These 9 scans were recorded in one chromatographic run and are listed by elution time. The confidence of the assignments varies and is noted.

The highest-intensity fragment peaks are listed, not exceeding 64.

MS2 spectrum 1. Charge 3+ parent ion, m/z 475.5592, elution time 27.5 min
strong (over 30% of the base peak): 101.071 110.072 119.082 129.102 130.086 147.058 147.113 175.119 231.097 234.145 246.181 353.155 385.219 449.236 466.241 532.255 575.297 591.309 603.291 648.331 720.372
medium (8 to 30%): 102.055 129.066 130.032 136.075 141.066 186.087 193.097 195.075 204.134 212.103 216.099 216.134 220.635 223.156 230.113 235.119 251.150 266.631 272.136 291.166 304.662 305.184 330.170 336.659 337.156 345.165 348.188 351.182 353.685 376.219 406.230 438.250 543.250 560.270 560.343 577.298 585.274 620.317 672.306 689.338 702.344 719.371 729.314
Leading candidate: RDLM[Oxidation]AC[Propionamide]AQTGSGK (confidence 0.75)
Marked peaks: imm. Q at 101.071; y1-H2O at 129.102; y1-NH3 at 130.086; y1 at 147.113; y2 at 204.134; b4++ at 266.631; b2 at 272.136; y3 at 291.166; y4 at 348.188; b3 at 385.219; y5 at 449.236; b4 at 532.255; y6-NH3 at 560.270; a5 at 575.297; y6 at 577.298; b5 at 603.291; y7 at 648.331

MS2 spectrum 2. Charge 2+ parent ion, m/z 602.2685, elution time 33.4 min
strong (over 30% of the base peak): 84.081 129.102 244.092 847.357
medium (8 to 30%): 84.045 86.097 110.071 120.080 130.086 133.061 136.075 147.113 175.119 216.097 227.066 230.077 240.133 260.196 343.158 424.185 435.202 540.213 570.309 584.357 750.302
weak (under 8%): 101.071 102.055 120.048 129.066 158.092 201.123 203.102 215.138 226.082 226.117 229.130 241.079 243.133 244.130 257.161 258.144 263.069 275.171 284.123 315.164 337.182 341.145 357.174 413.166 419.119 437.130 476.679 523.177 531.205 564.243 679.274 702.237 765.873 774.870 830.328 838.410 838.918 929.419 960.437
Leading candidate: DQLPADEC[Propionamide]NK (confidence 0.70)
Marked peaks: imm. E-H2O at 84.045; imm. K-NH3 at 84.081; imm. L/I at 86.097; imm. Q at 101.071; imm. E at 102.055; y1-H2O at 129.102; y1-NH3 at 130.086; y1 at 147.113; a2 at 216.097; b2-H2O at 226.082; b2-NH3 at 227.066; b2 at 244.092; y2-NH3 at 244.130; int PAD at 284.123; b3 at 357.174; int PADE at 413.166; int DEC[Propionamide] at 419.119; y7++ at 424.185; y3 at 435.202; y4 at 564.243; y5 at 679.274; y6 at 750.302; y7-NH3 at 830.328; y7 at 847.357; y8 at 960.437

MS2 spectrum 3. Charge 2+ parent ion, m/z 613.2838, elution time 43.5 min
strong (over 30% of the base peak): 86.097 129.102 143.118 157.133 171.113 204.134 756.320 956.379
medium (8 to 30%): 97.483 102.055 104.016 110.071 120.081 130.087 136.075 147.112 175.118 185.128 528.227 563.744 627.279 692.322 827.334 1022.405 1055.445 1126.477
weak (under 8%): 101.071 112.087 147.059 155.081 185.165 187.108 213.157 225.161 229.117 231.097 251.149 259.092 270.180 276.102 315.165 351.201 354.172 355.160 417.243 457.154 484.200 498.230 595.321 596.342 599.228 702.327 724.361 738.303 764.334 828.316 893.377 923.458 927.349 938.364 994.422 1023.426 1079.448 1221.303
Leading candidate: VAVEEVDEEGK with a sodium ion in place of a proton (+21.982 Da); the site is not settled (confidence 0.90)
From protein: Prelamin-A/C (Lmna, P48678)
Protein's organism: Mus musculus
Marked peaks: imm. E at 102.055; y1-H2O at 129.102; y1-NH3 at 130.087; a2 at 143.118; y1 at 147.112; b2 at 171.113; y2-NH3 at 187.108; y2 at 204.134; b3 at 270.180; y3 at 355.160; y4 at 484.200; y9++ at 528.227; y10++ at 563.744; y5 at 599.228; y7 at 827.334; y8-H2O at 938.364; y8 at 956.379; y9 at 1055.445; b10 at 1079.448; y10 at 1126.477

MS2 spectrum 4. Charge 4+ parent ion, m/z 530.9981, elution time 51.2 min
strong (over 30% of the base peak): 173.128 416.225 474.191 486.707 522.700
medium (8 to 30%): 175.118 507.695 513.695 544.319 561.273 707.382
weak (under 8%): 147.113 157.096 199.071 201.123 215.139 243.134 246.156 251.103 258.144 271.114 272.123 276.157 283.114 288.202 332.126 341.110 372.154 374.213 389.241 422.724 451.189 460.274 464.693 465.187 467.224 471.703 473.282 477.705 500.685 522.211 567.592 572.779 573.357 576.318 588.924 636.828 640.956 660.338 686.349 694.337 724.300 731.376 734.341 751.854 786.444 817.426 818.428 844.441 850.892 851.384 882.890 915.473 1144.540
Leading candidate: SLGVDM[Oxidation]DDKN[Deamidated]NAHYAVQAR (confidence 0.50) / SLGVDM[Oxidation]DDKNN[Deamidated]AHYAVQAR (confidence 0.50)
The fragments leave the site open.
From protein: GTP-binding protein 4 (Gtpbp4, Q99ME9)
Protein's organism: Mus musculus
Marked peaks (top candidate): a2 at 173.128; y1 at 175.118; b2 at 201.123; y2 at 246.156; b3 at 258.144; int GVD at 272.123; y3 at 374.213; y7++ at 422.724; y4 at 473.282; y5 at 544.319; y10++ at 572.779; y15+++ at 588.924; y11++ at 636.828; y17+++ at 640.956; y12++ at 694.337; y6 at 707.382; y13++ at 751.854; y7 at 844.441; y15++ at 882.890; y8 at 915.473; y10 at 1144.540

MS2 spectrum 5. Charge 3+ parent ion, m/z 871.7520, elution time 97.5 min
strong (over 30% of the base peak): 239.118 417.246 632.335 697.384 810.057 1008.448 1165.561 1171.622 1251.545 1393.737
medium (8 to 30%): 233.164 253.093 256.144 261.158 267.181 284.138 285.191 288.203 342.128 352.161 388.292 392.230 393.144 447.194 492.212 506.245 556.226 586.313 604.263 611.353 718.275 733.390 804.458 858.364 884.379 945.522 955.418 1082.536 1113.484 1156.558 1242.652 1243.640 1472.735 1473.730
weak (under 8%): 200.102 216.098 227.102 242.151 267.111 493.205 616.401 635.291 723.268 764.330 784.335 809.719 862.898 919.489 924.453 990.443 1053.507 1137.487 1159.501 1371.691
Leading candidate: WPPED[Methyl]DVC[Carbamidomethyl]KTEAPEDVDLDLKK (confidence 0.10) / WPPEDD[Methyl]VC[Carbamidomethyl]KTEAPEDVDLDLKK (confidence 0.10) / WPPEDDVC[Carbamidomethyl]K[Methyl]TEAPEDVDLDLKK (confidence 0.10) / WPPE[Methyl]DDVC[Carbamidomethyl]KTEAPEDVDLDLKK (confidence 0.05)
The fragments leave the site open.
Marked peaks (top candidate): a2 at 256.144; b2 at 284.138; int PED at 342.128; y3 at 388.292; int PEDVD at 556.226; y10++ at 586.313; y5 at 616.401; y21+++ at 809.719; y8 at 945.522; b19++ at 1113.484; y20-H2O++ at 1156.558; y20++ at 1165.561; y10 at 1171.622; y11 at 1242.652; y12 at 1371.691; y13 at 1472.735; y13 isotope at 1473.730

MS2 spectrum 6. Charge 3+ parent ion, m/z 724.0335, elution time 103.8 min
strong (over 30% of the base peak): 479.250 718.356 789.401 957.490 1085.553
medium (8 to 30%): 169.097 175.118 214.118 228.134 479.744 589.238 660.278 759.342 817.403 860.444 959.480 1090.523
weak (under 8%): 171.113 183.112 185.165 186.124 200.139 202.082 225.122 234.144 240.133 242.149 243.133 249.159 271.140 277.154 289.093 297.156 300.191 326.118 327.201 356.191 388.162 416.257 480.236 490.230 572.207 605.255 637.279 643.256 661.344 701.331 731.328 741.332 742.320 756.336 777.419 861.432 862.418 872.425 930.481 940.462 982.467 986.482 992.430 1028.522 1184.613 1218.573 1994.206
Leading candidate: SNC[Propionamide]NVAVINVGAPAAGMNAAVR (confidence 0.70)
Marked peaks: int AP at 169.097; int VA at 171.113; y1 at 175.118; int NV-CO at 186.124; int IN-CO at 200.139; b2 at 202.082; int NV at 214.118; int IN at 228.134; int APA at 240.133; int AAV at 242.149; int NVG at 271.140; int GAPA at 297.156; int VIN at 327.201; int NAAV at 356.191; int C[Propionamide]NV at 388.162; y4 at 416.257; y10++ at 479.250; b5-NH3 at 572.207; b5 at 589.238; b6-NH3 at 643.256; b6 at 660.278; y6 at 661.344; y7-NH3 at 701.331; y7 at 718.356; b7-H2O at 741.332; b7-NH3 at 742.320; b7 at 759.342; y8 at 789.401; y9 at 860.444; b8 at 872.425; y10-NH3 at 940.462; y10 at 957.490; b9 at 986.482; y11 at 1028.522; b10 at 1085.553; y13 at 1184.613

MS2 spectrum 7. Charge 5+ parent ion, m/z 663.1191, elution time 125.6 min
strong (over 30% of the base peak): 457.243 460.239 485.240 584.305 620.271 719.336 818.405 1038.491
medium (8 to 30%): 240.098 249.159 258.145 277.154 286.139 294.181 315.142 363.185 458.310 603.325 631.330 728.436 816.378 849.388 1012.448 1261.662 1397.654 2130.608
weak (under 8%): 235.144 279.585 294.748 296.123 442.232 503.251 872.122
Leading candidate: EPLYVGVDDDKEVATVDGLEQGYVVC[Carbamidomethyl]PSEK isolated at M+1 (confidence 0.90)
Modified residues: carbamidomethylation on C26
Explained intensity: 71%
Bonds covered: 8 of 29
From protein: ATP-dependent RNA helicase DDX18 (Ddx18, Q8K363)
Protein's organism: Mus musculus
Marked peaks: int LY-CO at 249.159; y2-H2O at 258.145; int LY at 277.154; int DGL at 286.139; y3 at 363.185; y4-H2O at 442.232; y4 at 460.239; b4-H2O at 485.240; b4 at 503.251; b5-H2O at 584.305; y5 at 620.271; y6 at 719.336; b15++ at 816.378; y7 at 818.405; y9 at 1038.491

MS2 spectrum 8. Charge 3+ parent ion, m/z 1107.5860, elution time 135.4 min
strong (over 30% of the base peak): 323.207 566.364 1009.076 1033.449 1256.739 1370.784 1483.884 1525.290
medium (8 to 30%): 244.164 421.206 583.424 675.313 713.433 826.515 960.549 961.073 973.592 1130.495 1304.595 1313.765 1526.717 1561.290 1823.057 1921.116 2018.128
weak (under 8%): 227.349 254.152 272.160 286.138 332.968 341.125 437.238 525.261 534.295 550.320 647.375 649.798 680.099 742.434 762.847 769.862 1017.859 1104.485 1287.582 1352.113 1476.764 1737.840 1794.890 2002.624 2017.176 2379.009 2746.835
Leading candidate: TVAPSTC[Carbamidomethyl]SK[Methyl]PTC[Carbamidomethyl]PPPELLGGPSVFIFPPKPK (confidence 0.35)
Marked peaks: y2 at 244.164; b3-H2O at 254.152; b3 at 272.160; int PST at 286.138; int PPK at 323.207; int PPPE at 421.206; int PPEL at 437.238; int PPPEL at 534.295; int PPELL at 550.320; y5 at 566.364; int PPPELL at 647.375; int PSTC[Carbamidomethyl]SK[Methyl] at 675.313; y6 at 713.433; y14++ at 742.434; y7 at 826.515; y18++ at 960.549; y8 at 973.592; y19++ at 1009.076; y11 at 1256.739; b12-NH3 at 1287.582; b12 at 1304.595; y12 at 1313.765; y13 at 1370.784; y27++ at 1476.764; y14 at 1483.884; y28++ at 1525.290; y17 at 1823.057; y19 at 2017.176

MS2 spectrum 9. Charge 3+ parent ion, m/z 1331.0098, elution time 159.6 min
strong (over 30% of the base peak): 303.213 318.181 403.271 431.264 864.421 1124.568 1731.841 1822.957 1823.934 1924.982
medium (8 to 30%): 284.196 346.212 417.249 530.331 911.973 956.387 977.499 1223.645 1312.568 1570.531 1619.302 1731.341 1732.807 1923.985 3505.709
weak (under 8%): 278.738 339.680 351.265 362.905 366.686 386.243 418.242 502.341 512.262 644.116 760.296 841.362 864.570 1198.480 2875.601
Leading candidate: FVALVPQEEELDDQNIQVTPGGFQLVFLPYADDKR (confidence 0.90)
Modified residues: none
Explained intensity: 71%
Bonds covered: 11 of 34
From protein: X-ray repair cross-complementing protein 6 (Xrcc6, P23475)
Protein's organism: Mus musculus
Marked peaks: int VAL at 284.196; y2 at 303.213; b3 at 318.181; a4 at 403.271; y3 at 418.242; b4 at 431.264; b5 at 530.331; y7 at 864.421; y16++ at 911.973; y8 at 977.499; y9 at 1124.568; y10 at 1223.645; y30++ at 1731.341; y30++ isotope at 1731.841; y16 at 1822.957; y17 at 1923.985

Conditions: The sample was obtained from Mus musculus. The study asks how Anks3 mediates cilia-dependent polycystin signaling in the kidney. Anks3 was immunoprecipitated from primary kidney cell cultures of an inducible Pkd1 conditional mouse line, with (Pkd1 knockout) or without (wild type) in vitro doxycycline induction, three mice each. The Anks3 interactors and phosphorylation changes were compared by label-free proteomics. The peptides come from proteins digested with trypsin. Run on Q Exactive Plus.